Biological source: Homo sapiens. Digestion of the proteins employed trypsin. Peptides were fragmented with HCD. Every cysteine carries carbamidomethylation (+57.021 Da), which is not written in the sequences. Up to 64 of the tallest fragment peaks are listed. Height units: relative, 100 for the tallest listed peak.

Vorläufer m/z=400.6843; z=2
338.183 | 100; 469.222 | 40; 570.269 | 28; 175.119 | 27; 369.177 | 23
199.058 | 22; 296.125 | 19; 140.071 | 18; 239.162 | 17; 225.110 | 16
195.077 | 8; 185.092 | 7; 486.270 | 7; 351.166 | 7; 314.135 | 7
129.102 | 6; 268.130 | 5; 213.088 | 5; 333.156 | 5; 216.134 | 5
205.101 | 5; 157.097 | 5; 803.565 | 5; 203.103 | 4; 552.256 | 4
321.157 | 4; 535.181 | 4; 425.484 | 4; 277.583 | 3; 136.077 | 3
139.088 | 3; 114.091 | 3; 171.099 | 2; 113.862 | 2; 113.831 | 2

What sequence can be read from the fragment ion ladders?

Taking the precursor at m/z 400.6843 with its charge of 2+, we get a neutral mass of 799.354 Da.

From the C-terminus, the y series, with water plus one proton (19.018) as its origin:
y1 175.119: +156.101 = R
y2 338.183: +163.064 = Y
y3 469.222: +131.039 = M
y4 570.269: +101.047 = T
Mass difference, last y ion to MH+: 230.09 = a gap that may be E + T, or M + V (this step gives no order)

So far the sequence reads (230.09 Da)TMYR, with masses in place of the unread parts.

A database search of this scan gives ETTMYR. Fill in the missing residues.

230.09 = ET (calculated 230.090)
Total: 799.353 Da calculated, 799.354 Da from the precursor.

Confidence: 98%
Peak annotations: y2 (338.183) | y3 (469.222) | y4 (570.269) | y1 (175.119) | b3-H2O (314.135) | b2-H2O (213.088) | a2 (203.103) | y4-H2O (552.256) | y2-NH3 (321.157) | imm(Y) (136.077)